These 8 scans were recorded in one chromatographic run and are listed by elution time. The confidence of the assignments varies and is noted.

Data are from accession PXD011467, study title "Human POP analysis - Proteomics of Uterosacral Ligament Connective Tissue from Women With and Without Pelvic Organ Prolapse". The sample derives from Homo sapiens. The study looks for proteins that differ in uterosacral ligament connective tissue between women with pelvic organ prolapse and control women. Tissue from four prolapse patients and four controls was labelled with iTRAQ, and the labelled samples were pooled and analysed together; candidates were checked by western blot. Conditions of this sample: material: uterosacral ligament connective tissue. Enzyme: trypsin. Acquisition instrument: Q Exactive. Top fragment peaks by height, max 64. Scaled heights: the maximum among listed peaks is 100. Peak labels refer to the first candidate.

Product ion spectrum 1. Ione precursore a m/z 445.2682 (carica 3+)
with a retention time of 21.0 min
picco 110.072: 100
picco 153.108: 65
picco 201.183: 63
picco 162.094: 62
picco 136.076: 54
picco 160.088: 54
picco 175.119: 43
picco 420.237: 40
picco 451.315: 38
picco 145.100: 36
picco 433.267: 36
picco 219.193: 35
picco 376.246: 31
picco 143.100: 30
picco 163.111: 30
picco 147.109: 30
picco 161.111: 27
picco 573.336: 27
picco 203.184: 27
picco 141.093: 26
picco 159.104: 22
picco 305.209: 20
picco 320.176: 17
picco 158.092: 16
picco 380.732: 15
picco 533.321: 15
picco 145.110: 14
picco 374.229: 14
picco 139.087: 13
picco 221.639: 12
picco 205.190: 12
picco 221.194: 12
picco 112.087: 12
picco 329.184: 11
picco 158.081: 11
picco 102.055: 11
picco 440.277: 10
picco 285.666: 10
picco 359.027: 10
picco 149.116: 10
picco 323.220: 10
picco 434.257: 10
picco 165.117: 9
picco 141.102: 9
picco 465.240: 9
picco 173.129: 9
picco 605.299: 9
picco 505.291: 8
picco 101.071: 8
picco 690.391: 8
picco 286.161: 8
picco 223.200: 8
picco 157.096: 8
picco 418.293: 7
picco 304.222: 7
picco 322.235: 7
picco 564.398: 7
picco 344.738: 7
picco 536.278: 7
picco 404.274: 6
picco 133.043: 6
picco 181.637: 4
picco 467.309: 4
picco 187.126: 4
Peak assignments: 175.119 is y1 +R, 573.336 is y5, 376.246 is b1 +[iTRAQ8plex]-A, 323.220 is b3(2+) +LR, 380.732 is b4(2+) +D, 158.092 is y1-17, 112.087 is imm. R-17, 305.209 is cleaved tag
Sequences that fit: {"[iTRAQ8plex]-ALRDPTVTR with an M+1 precursor": 0.40, "something unlisted": 0.60}

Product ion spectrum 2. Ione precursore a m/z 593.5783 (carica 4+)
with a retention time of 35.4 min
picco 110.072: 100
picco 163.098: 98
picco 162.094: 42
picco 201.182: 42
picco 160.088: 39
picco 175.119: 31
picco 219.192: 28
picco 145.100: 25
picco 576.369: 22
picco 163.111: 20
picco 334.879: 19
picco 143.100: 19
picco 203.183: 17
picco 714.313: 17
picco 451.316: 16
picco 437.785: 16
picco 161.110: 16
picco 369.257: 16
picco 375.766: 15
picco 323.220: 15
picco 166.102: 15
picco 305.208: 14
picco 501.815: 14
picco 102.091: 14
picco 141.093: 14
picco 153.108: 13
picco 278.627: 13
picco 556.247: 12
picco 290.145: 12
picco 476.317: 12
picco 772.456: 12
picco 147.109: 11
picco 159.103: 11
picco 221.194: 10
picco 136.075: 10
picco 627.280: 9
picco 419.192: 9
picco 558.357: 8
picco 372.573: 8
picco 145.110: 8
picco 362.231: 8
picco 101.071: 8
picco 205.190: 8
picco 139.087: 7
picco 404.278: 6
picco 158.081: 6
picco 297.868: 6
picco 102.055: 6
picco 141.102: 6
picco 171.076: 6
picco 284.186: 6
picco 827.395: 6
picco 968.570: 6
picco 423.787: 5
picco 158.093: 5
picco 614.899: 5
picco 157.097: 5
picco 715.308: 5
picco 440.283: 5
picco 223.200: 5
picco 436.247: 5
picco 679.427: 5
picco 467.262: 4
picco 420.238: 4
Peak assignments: 175.119 is y1 +R, 290.145 is y2 +D, 419.192 is y3 +E, 556.247 is y4 +H, 278.627 is y4(2+), 627.280 is y5 +A, 714.313 is y6 +S, 827.395 is y7 +I, 369.257 is b1(2+) +[iTRAQ8plex]-K[iTRAQ8plex], 437.785 is b2(2+) +H, 501.815 is b3(2+) +Q, 334.879 is b3(3+), 558.357 is b4(2+) +L, 372.573 is b4(3+), 614.899 is b5(2+) +L, 679.427 is b6(2+) +E, 772.456 is b8(2+) +AD, 158.093 is y1-17, 101.071 is imm. Q, 102.055 is imm. E, 110.072 is imm. H, 305.208 is cleaved tag
Sequences that fit: {"[iTRAQ8plex]-K[iTRAQ8plex]HQLLEADISAHEDR with an M+1 precursor": 0.99}
PTMs: an iTRAQ 8-plex tag on the N-terminus and an iTRAQ 8-plex tag on K1; Elemental formula: C88[13C]14H168N30[15N]2O32; Explained intensity: 35%; Bonds covered: 13 of 14; Taxon: Homo sapiens; Order not shown by the fragments: A7-D8

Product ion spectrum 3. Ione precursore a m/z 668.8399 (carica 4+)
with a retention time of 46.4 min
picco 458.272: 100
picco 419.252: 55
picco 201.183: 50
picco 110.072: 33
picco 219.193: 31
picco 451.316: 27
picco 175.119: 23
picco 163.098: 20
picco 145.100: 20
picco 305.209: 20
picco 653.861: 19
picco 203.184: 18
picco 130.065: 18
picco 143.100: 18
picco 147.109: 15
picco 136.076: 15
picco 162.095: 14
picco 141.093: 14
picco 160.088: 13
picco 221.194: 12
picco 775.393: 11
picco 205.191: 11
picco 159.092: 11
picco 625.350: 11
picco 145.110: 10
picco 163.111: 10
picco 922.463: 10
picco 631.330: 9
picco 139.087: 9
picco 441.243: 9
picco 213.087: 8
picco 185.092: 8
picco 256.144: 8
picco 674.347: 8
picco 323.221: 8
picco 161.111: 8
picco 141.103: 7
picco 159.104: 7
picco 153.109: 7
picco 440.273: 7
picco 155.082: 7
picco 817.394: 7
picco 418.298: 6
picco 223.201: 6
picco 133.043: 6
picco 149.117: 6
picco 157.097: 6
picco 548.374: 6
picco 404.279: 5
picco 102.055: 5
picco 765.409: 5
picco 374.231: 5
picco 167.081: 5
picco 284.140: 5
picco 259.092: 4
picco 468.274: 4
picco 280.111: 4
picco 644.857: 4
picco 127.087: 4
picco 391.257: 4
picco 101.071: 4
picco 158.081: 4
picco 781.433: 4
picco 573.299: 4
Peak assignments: 175.119 is y1 +R, 458.272 is y4 +PSV, 573.299 is y5 +D, 674.347 is y6 +T, 775.393 is y7 +T, 922.463 is y8 +F, 419.252 is b1 +[iTRAQ8plex]-N, 631.330 is b3 +PD, 817.394 is b5 +AD, 625.350 is b6(2+) +K[iTRAQ8plex], 653.861 is b7(2+) +G, 441.243 is y4-17, 644.857 is b7-18(2+), 391.257 is a1, 133.043 is imm. C(cam), 159.092 is imm. W, 305.209 is cleaved tag
Sequences that fit: {"[iTRAQ8plex]-NPDADK[iTRAQ8plex]GPWC[Carbamidomethyl]FTTDPSVR with an M+1 precursor": 0.99}
PTMs: an iTRAQ 8-plex tag on the N-terminus, an iTRAQ 8-plex tag on K6 and carbamidomethylation on C10; Elemental formula: C103[13C]14H179N31[15N]2O36S; Explained intensity: 37%; Bonds covered: 11 of 17; Taxon: Homo sapiens; Order not shown by the fragments: P2-D3, A4-D5, P8-C10, P15-V17

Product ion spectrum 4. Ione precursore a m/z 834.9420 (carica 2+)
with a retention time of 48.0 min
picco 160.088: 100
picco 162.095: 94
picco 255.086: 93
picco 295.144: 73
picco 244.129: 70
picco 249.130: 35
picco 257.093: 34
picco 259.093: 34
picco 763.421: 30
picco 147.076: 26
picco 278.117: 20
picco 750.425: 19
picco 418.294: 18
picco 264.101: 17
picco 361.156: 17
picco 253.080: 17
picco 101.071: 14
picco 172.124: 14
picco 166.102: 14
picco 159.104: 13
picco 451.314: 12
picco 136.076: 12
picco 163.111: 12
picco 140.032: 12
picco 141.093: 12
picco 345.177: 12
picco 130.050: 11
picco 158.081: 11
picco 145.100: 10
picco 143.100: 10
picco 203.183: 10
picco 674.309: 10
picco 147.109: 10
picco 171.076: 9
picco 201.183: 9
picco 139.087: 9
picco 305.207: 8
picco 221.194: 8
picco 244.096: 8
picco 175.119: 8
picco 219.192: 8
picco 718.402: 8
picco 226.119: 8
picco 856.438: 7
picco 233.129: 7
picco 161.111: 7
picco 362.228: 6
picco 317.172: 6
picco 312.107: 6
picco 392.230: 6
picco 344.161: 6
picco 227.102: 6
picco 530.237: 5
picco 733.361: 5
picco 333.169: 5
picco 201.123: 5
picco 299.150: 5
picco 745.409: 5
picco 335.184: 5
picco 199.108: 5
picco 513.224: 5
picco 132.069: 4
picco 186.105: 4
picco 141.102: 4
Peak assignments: 147.076 is y1 +Q, 244.129 is y2 +P, 345.177 is y3 +T, 418.294 is b1 +[iTRAQ8plex]-L, 763.421 is b5, 130.050 is y1-17, 226.119 is y2-18, 227.102 is y2-17, 745.409 is b5-18, 101.071 is imm. Q, 136.076 is imm. Y
Sequences that fit: {"[iTRAQ8plex]-LSGSNPYTTVTPQ": 0.65, "something unlisted": 0.35}

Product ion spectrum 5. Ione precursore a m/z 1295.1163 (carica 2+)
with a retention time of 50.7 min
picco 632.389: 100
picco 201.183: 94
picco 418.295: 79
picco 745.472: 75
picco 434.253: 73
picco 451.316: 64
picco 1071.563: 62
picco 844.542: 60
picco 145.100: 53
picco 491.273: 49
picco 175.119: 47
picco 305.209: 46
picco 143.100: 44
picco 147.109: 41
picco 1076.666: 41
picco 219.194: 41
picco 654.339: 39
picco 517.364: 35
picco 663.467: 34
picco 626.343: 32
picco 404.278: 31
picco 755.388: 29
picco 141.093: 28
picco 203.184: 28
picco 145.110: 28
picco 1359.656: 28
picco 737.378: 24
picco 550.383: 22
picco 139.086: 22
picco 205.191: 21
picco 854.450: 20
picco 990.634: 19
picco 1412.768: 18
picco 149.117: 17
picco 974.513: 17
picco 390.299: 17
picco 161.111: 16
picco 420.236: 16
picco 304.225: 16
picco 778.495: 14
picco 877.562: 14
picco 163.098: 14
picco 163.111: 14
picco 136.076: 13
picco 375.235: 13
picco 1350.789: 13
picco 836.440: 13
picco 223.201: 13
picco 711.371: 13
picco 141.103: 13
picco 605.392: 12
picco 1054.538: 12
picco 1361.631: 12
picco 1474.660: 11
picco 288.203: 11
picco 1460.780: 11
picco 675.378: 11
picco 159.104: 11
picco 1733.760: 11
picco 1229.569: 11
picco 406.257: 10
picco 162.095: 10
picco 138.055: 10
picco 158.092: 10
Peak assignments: 175.119 is y1 +R, 288.203 is y2 +L, 375.235 is y3 +S, 675.378 is y6 +NSV, 974.513 is y9 +PAM, 1071.563 is y10 +P, 1359.656 is y12 +C[Carbamidomethyl]Q, 1474.660 is y13 +D, 1733.760 is y15 +C[Carbamidomethyl]V, 434.253 is b1 +[iTRAQ8plex]-E, 491.273 is b2 +G, 654.339 is b3 +Y, 755.388 is b4 +T, 854.450 is b5 +V, 158.092 is y1-17, 1054.538 is y10-17, 737.378 is b4-18, 836.440 is b5-18, 406.257 is a1, 626.343 is a3, 136.076 is imm. Y
Sequences that fit: {"[iTRAQ8plex]-EGYTVC[Carbamidomethyl]VDC[Carbamidomethyl]QPPAMNSVSLR with an M+2 precursor": 0.99}
PTMs: an iTRAQ 8-plex tag on the N-terminus, carbamidomethylation on C6 and carbamidomethylation on C9; Elemental formula: C101[13C]7H175N30[15N]O36S3; Explained intensity: 29%; Bonds covered: 13 of 19; Taxon: Homo sapiens; Order not shown by the fragments: C6-V7, C9-Q10, P12-M14, N15-V17

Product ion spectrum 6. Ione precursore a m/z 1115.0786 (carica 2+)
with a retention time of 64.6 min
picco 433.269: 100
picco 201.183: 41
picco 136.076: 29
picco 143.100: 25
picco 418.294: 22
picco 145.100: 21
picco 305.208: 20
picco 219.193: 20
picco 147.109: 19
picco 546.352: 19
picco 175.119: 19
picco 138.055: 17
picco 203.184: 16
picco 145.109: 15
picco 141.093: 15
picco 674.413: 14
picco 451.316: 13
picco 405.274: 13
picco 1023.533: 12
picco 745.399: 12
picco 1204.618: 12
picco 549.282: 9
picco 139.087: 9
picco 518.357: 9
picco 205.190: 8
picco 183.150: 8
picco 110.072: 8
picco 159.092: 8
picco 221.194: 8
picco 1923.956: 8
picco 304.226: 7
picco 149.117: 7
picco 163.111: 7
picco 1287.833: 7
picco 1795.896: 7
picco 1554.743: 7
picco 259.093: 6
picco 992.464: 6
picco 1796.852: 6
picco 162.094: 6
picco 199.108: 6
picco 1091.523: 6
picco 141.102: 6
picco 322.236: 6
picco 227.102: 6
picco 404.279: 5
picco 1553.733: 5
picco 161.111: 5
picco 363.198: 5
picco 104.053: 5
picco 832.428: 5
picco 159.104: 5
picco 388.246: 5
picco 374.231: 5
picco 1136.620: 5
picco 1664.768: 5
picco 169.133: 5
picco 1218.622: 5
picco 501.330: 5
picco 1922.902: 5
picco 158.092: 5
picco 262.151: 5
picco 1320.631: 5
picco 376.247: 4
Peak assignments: 175.119 is y1 +R, 433.269 is b2 +[iTRAQ8plex]-GA, 546.352 is b3 +L, 158.092 is y1-17, 1664.768 is y15-17, 1922.902 is b16-17, 405.274 is a2, 518.357 is a3, 104.053 is imm. M
Sequences that fit: {"[iTRAQ8plex]-GALEGSSC[Carbamidomethyl]PFRTAMAVLR with an M+2 precursor": 0.45, "something unlisted": 0.55}

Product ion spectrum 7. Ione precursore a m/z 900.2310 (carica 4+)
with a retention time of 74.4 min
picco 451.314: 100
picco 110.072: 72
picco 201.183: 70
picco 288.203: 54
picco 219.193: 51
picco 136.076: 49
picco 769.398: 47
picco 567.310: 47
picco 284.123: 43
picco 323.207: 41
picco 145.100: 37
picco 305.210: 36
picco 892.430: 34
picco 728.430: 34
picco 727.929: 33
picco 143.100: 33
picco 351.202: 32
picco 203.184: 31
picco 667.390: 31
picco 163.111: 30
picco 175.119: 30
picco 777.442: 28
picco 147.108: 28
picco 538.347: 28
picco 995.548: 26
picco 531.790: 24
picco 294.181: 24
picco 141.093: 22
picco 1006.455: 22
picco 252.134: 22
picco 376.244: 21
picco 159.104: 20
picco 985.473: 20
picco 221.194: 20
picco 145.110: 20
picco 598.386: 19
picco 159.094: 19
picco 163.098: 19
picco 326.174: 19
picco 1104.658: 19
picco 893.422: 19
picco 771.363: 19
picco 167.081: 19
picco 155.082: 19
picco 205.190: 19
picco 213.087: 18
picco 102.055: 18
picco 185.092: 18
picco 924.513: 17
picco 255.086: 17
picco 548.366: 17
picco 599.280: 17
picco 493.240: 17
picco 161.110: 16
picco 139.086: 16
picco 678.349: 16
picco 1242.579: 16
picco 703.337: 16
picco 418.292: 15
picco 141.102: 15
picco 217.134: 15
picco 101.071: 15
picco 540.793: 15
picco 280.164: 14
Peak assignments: 451.314 is y1 +K[iTRAQ8plex], 1104.658 is y7, 727.929 is y11(2+), 376.244 is b1 +[iTRAQ8plex]-A, 985.473 is b6, 493.240 is b6(2+), 599.280 is b8(2+) +PD, 771.363 is b12(2+), 892.430 is b14(2+) +LE, 252.134 is int PPG, 351.202 is int PPGV, 101.071 is imm. Q, 102.055 is imm. E, 110.072 is imm. H, 305.210 is cleaved tag, 728.430 is y11(2+)+i
Sequences that fit: {"[iTRAQ8plex]-AC[Carbamidomethyl]PSHQPDISSGLELPFPPGVPTLDNIK[iTRAQ8plex] with an M+3 precursor": 0.85, "something unlisted": 0.15}
PTMs: an iTRAQ 8-plex tag on the N-terminus, carbamidomethylation on C2 and an iTRAQ 8-plex tag on K28; Elemental formula: C147[13C]14H256N40[15N]2O48S; Explained intensity: 29%; Bonds covered: 8 of 27; Taxon: Homo sapiens; Order not shown by the fragments: C2-Q6, P7-D8, I9-G12, L13-E14, L15-F17, P18-V21, P22-I27

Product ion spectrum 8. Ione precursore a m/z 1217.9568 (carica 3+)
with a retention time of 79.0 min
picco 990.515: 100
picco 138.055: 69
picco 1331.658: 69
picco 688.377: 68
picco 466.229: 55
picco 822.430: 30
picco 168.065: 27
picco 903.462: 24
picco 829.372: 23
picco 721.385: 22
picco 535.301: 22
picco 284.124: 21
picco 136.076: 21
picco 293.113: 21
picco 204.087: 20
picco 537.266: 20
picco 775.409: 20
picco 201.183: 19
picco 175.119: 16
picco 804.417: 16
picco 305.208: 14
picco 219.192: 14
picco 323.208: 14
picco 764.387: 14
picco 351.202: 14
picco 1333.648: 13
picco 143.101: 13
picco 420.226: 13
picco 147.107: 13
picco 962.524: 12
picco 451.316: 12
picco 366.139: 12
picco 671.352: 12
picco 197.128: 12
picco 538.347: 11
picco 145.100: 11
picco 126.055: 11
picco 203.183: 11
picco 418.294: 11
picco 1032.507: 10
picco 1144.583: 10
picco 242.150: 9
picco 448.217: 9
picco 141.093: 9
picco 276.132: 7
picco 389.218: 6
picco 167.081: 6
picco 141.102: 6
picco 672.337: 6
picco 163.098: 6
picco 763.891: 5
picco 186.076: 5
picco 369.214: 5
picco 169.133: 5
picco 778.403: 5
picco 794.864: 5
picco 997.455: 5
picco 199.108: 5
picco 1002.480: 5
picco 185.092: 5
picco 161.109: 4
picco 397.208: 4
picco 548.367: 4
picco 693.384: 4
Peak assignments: 175.119 is y1 +R, 688.377 is y6, 775.409 is y7 +S, 903.462 is y9 +GA, 1032.507 is y10 +E, 1331.658 is y13 +PTT, 535.301 is b2 +[iTRAQ8plex]-TE, 721.385 is b3 +W, 822.430 is b4 +T, 990.515 is b6 +PA, 1144.583 is b8 +PG, 671.352 is y6-17, 804.417 is b4-18, 693.384 is a3, 962.524 is a6, 167.081 is int SP-18, 169.133 is int PV-28, 185.092 is int SP, 197.128 is int PV, 199.108 is int TP, 242.150 is int IQ, 276.132 is int QF, 293.113 is int YE, 351.202 is int PGPV, 389.218 is int IQF, 420.226 is int PAPGP, 466.229 is int PGPVD, 537.266 is int PGPVDA, 136.076 is imm. Y
Sequences that fit: {"[iTRAQ8plex]-TEWTPAPGPVDAYEIQFIPTTEGASPPFTAR with an M+1 precursor": 0.85, "something unlisted": 0.15}
PTMs: an iTRAQ 8-plex tag on the N-terminus; Elemental formula: C161[13C]7H248N39[15N]O51; Explained intensity: 59%; Bonds covered: 11 of 30; Taxon: Homo sapiens; Order not shown by the fragments: T1-E2, P5-A6, P7-G8, P9-I18, P19-T21, G23-A24, P26-A30